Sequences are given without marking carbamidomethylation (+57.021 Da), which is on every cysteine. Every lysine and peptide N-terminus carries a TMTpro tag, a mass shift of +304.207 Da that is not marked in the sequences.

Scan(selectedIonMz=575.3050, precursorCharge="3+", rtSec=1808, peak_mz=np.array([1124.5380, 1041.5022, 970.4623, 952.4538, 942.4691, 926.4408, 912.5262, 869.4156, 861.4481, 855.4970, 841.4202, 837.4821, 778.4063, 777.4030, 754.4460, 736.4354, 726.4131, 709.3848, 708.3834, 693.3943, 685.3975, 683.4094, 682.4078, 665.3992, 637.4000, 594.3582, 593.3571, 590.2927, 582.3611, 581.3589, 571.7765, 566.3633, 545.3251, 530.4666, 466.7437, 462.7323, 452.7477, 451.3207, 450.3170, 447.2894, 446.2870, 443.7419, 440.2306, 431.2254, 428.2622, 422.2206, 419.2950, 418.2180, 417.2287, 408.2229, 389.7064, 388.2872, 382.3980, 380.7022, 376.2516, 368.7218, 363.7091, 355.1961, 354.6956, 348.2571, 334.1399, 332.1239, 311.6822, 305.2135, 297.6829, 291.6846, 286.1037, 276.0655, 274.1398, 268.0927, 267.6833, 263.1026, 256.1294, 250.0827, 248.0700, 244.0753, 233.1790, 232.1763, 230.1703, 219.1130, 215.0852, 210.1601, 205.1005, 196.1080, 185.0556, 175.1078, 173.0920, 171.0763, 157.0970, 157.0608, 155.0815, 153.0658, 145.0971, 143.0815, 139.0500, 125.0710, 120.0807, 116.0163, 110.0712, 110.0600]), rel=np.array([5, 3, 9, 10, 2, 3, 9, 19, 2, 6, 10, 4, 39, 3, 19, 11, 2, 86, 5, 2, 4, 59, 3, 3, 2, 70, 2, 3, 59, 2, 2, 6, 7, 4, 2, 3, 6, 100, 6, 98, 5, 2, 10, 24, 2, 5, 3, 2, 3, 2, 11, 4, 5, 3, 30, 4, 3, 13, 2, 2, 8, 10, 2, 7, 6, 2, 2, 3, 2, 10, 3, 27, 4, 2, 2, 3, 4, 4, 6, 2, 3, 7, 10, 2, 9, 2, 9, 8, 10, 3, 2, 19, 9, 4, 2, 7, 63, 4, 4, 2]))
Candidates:
1. AAFDCTATMK (prob. 99%)
Precursor error: +0.1 ppm
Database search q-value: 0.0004
Precursor neutral mass: 1722.893 Da
Specificity: one end was not made by the enzyme
Order not shown by the fragments: none
Interpreted peaks:
* 451.32 = y1
* 447.29 = b2
* 709.38 = b4
* 594.36 = b3
* 120.08 = imm(F)
* 582.36 = y2
* 683.41 = y3
* 376.25 = b1
* 263.10 = internal-FD
* 754.45 = y4
* 869.42 = b5
* 736.44 = y4-H2O
* 952.45 = b6-H2O
* 841.42 = a5
* 173.09 = internal-TA
* 970.46 = b6
* 145.10 = internal-TA-CO
* 334.14 = internal-AFD
* 305.21 = whole tag
* 566.36 = a3
* 855.50 = y5
* 1124.54 = b8-H2O
* 368.72 = y4-H2O 2+
* 837.48 = y5-H2O
* 256.13 = internal-TAT-H2O
* 665.40 = y3-H2O
* 1041.50 = b7
* 419.30 = a2
* 276.07 = internal-DC
* 942.47 = a6
* 348.26 = a1
* 291.68 = y2 2+
* 219.11 = internal-AF
* 274.14 = internal-TAT
* 248.07 = internal-DC-CO
* 155.08 = internal-TA-H2O

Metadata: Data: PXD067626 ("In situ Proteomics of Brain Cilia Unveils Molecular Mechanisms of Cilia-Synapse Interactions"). Source organism: Mus musculus. Conditions of this sample: extract: streptavidin-enriched biotinylated proteins; fraction: fraction 6. enzyme=trypsin. The fragments were produced by HCD.